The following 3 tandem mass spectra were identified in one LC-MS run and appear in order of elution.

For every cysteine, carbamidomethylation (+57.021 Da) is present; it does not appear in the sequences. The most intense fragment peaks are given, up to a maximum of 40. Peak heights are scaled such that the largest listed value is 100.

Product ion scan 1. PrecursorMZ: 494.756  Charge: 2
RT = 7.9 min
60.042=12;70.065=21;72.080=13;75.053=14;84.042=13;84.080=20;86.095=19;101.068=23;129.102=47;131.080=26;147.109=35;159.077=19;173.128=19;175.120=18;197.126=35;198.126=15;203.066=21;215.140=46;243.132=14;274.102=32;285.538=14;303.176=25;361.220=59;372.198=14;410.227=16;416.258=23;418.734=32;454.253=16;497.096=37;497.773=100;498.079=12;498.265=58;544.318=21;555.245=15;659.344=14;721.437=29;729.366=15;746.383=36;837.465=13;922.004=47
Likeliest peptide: ELSDQIQR (95%)
Monoisotopic mass: 987.4985 Da
Fragment annotation: imm. L/I at 86.10; y1 at 175.12; a2 at 215.14; b2 at 243.13; y2 at 303.18; y3 at 416.26; y4 at 544.32; b5-H2O at 555.25; y5 at 659.34; y6 at 746.38

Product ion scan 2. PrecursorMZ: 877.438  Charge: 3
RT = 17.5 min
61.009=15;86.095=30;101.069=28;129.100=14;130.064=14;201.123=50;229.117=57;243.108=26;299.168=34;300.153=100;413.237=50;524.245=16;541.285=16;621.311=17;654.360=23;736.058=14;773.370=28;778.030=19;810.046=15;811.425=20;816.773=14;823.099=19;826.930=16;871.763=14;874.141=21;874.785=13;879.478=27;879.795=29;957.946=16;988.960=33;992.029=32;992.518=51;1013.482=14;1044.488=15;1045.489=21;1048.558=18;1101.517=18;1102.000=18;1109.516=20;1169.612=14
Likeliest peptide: DLAIQLGM[Oxidation]LDPAEKDEQGM[Oxidation]PVTAR (90%)
Monoisotopic mass: 2629.2728 Da
Fragment annotation: imm. L/I at 86.10; a2 at 201.12; b2 at 229.12; internal QLG at 299.17; b3 at 300.15; b4 at 413.24; precursor-NH3³⁺ at 871.76; y18²⁺ at 988.96; b19²⁺ at 1044.49; y19²⁺ at 1045.49; y10-H2O at 1101.52; y20²⁺ at 1109.52

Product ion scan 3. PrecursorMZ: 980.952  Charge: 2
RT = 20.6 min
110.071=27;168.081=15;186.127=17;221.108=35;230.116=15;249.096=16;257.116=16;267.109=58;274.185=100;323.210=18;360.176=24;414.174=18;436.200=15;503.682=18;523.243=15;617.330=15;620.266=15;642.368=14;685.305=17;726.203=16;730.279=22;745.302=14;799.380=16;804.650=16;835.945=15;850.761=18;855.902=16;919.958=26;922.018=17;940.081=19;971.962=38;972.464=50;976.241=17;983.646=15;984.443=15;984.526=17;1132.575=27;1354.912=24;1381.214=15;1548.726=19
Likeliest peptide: EHFGGAMVWTLDLDDVR (90%)
Monoisotopic mass: 1959.9149 Da
Fragment annotation: imm. H at 110.07; b2-H2O at 249.10; b2 at 267.11; y2 at 274.19; b3 at 414.17; y5 at 617.33; precursor-H2O²⁺ at 971.96; precursor-NH3²⁺ at 972.46; y9 at 1132.58

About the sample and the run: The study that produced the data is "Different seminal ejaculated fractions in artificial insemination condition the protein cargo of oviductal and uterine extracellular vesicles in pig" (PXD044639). The sample analysed here came from Sus scrofa domesticus. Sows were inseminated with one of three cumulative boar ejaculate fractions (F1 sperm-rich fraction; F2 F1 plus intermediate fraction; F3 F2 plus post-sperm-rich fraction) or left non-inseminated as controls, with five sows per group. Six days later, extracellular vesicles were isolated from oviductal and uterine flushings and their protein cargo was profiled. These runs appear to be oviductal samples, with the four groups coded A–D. Oviductal flushing EVs isolated by serial ultracentrifugation; in-solution trypsin digestion with ProteaseMax, DTT/IAA; AdvanceBio Peptide Mapping C18 column, 0–40% acetonitrile gradient; Agilent 6550 Q-TOF, positive ESI, auto MS/MS. Experimental condition: strain: Large White x Landrace crossbred sows; time: day 6 after onset of estrus or insemination; method: Agilent 6550 Q-TOF, reversed-phase C18, positive ESI, auto MS/MS. Digest: trypsin. Spectra were acquired by CID fragmentation.